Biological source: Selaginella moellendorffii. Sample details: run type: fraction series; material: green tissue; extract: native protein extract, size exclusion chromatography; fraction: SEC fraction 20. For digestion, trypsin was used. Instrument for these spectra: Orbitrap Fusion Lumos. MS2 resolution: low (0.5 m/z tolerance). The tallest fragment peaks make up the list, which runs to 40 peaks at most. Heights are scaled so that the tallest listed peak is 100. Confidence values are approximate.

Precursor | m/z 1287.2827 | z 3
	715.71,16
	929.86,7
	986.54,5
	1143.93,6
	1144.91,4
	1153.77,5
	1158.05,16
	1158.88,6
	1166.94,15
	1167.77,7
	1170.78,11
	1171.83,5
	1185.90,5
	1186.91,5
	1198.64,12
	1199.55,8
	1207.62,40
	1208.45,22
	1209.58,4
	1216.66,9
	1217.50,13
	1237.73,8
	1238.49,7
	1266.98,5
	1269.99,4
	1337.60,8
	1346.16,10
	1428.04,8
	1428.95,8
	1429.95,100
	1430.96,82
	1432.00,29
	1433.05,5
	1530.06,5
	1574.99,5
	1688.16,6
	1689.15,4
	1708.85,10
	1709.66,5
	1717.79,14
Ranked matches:
1) SLNLPSSEENVQEFLDSLGGNTVPFDQFAEYAVSR (prob. 0.60)
Neutral mass: 3858.826 Da
Peaks accounted for:
- y10, 1185.90
- y12, 1429.95
- y12^2, 715.71
- y17^2, 929.86
- y21^2, 1143.93
- y22^2, 1217.50
- b11, 1170.78
- b13, 1428.04
- b14, 1574.99
- b15, 1688.16
- b22^2, 1166.94
- b11-NH3, 1153.77
- b11 isotope, 1171.83
- b13 isotope, 1428.95
- y12 isotope, 1430.96
- b15 isotope, 1689.15